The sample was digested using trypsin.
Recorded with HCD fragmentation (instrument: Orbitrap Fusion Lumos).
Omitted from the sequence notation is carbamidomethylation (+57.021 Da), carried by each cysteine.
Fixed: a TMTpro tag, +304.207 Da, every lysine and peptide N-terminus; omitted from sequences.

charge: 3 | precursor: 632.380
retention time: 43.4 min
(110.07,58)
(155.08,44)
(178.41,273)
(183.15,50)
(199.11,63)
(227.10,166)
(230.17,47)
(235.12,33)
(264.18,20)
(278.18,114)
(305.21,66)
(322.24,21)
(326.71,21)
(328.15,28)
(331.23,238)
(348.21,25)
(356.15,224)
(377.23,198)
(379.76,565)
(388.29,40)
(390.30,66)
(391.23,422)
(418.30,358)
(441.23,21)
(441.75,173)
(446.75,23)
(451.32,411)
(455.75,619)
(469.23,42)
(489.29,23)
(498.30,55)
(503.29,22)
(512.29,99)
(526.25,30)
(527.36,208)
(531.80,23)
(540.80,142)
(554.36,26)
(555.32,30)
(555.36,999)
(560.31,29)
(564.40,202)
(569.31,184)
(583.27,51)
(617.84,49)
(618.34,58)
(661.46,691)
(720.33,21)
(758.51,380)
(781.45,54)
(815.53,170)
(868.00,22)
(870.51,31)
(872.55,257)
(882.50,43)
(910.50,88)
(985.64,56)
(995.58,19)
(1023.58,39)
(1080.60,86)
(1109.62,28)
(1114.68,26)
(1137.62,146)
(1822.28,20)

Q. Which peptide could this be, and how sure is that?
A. LHPEELGGPPLK
P(correct): 99%

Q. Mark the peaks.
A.
110.07  imm H
155.08  internal-GP
199.11  internal-PE-CO
227.10  internal-PE
235.12  internal-HP
278.18  b2^2
305.21  tag ion
326.71  b3^2
331.23  y3^2
356.15  internal-PEE
379.76  y4^2
390.30  a1
391.23  b4^2
418.30  b1
446.75  b5-H2O^2
451.32  y1
455.75  b5^2
469.23  internal-PEEL
503.29  b6-H2O^2
512.29  b6^2
526.25  internal-PEELG
527.36  a2
531.80  b7-H2O^2
540.80  b7^2
555.36  b2
560.31  b8-H2O^2
564.40  y2
569.31  b8^2
583.27  internal-PEELGG
617.84  b9^2
618.34  b9^2 13C
661.46  y3
758.51  y4
781.45  b4
815.53  y5
872.55  y6
882.50  a5
910.50  b5
985.64  y7
995.58  a6
1023.58  b6
1080.60  b7
1109.62  a8
1114.68  y8
1137.62  b8

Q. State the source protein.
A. NGFI-A-binding protein 2 (NAB2, Q15742), residues 365 to 376.

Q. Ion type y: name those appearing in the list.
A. y1, y2, y3, y4, y5, y6, y7 and y8.